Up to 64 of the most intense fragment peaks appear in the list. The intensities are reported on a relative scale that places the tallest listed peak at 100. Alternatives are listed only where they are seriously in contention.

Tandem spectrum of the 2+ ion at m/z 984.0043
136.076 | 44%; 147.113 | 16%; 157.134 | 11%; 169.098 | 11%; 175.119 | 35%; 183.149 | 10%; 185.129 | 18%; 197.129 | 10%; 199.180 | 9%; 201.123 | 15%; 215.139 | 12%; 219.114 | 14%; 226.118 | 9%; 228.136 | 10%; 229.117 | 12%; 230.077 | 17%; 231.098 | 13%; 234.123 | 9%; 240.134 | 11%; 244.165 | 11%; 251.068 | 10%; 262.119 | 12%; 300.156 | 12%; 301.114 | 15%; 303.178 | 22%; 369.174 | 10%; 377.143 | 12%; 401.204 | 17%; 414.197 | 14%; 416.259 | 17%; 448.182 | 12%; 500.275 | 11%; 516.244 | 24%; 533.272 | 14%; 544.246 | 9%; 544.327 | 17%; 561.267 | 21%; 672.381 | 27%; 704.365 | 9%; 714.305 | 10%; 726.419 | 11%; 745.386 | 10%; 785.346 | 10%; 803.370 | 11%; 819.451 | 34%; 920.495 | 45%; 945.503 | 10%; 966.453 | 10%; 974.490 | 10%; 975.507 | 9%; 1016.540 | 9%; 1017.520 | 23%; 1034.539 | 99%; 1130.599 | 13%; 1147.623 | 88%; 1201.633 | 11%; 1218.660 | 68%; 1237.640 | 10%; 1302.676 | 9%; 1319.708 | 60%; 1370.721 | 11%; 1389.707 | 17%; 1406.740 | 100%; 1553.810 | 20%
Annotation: 175.119 = y1 +R, 303.178 = y2 +Q, 416.259 = y3 +L, 672.381 = y5 +QQ, 819.451 = y6 +F, 920.495 = y7 +T, 1034.539 = y8 +N, 1147.623 = y9 +L, 1218.660 = y10 +A, 1319.708 = y11 +T, 1406.740 = y12 +S, 1553.810 = y13 +F, 185.129 = b2 +LA, 300.156 = b3 +D, 414.197 = b4 +N, 561.267 = b5 +F, 1017.520 = y8-NH3, 1130.599 = y9-NH3, 1201.633 = y10-NH3, 1302.676 = y11-NH3, 1389.707 = y12-NH3, 544.246 = b5-NH3, 157.134 = a2, 533.272 = a5, 228.136 = LN internal, 230.077 = DN internal, 234.123 = NF-CO internal, 262.119 = NF internal, 301.114 = ADN internal, 377.143 = DNF internal, 448.182 = ADNF internal
Hits: {"LADNFSTALNTFQQLQR": "very high"}
Modifications: none | Formula: C86H135N25O28 | Theoretical neutral mass: 1965.9908 Da | Precursor error: +1.6 ppm | Matched intensity: 68% | Backbone bonds with an ion: 14 of 16 | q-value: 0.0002 | Neutral mass: 1965.994 Da | Order not shown by the fragments: L1-A2

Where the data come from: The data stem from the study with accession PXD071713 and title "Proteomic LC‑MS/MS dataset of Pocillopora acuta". This one is from Pocillopora acuta. The peptides come from proteins digested with trypsin. The mass spectrometer used was Q Exactive HF, with HCD as the fragmentation method.